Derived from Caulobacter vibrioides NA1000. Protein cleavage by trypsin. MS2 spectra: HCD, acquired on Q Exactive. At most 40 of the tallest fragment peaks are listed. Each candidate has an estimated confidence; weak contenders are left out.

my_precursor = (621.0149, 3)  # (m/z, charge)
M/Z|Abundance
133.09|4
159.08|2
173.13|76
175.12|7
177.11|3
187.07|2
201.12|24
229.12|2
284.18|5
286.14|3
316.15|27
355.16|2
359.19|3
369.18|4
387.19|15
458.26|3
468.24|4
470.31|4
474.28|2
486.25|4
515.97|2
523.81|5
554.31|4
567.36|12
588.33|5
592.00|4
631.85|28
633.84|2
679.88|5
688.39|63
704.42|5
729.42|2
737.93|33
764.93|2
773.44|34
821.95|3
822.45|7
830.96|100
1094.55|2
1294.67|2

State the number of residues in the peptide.
It has 17 residues.

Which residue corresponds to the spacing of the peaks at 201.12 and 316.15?
The gap is 115.03, which matches aspartate (D), residue mass 115.03.

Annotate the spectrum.
175.12 y1, 470.31 y4, 567.36 y5, 284.18 y5(2+), 704.42 y6, 474.28 y8(2+), 523.81 y9(2+), 588.33 y10(2+), 631.85 y11(2+), 688.39 y12(2+), 737.93 y13(2+), 773.44 y14(2+), 515.97 y14(3+), 830.96 y15(2+), 554.31 y15(3+), 592.00 y16(3+), 201.12 b2, 316.15 b3, 387.19 b4, 486.25 b5, 1294.67 b12, 679.88 y12-NH3(2+), 729.42 y13-NH3(2+), 764.93 y14-NH3(2+), 821.95 y15-H2O(2+), 822.45 y15-NH3(2+), 369.18 b4-H2O, 468.24 b5-H2O, 173.13 a2, 359.19 a4, 458.26 a5, 159.08 internal DA-CO, 187.07 internal DA, 229.12 internal LD, 286.14 internal DAV

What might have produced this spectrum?
SLDAVLSEVSRHPPVVR
Est. probability: 99%